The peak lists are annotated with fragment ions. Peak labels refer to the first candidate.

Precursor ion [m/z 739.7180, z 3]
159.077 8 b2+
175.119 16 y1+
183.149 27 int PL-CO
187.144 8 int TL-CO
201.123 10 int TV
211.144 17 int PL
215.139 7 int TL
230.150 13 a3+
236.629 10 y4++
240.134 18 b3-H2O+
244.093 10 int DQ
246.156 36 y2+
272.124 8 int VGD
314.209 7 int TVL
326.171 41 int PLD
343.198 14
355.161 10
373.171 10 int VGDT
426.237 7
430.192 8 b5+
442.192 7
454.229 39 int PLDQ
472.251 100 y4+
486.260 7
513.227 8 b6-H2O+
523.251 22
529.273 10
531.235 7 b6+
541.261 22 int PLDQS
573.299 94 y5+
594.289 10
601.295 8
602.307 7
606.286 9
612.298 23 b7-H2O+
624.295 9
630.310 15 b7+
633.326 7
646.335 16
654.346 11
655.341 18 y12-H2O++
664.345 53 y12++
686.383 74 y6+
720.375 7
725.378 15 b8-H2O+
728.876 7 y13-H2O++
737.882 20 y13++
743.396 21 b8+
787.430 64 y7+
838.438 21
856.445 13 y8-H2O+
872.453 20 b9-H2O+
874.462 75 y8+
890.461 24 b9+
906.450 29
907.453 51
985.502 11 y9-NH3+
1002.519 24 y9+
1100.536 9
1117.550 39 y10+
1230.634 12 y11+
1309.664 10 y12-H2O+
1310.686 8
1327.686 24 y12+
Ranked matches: {"ASVGDTVLFPLDQSTLTPEAR": "99%"}
Chemical formula: C97H157N25O34
Precursor mass error: -0.1 ppm
Intensity explained: 79%
Cleavages seen: 16 of 20
Measured neutral mass: 2216.132 Da

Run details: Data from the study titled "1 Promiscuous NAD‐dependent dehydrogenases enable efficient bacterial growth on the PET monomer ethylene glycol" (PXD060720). The sample was obtained from Paracoccus denitrificans SD1. Sample conditions: material: cells. Proteolysis was carried out with trypsin. How were the spectra acquired? On Orbitrap Exploris 480, using HCD.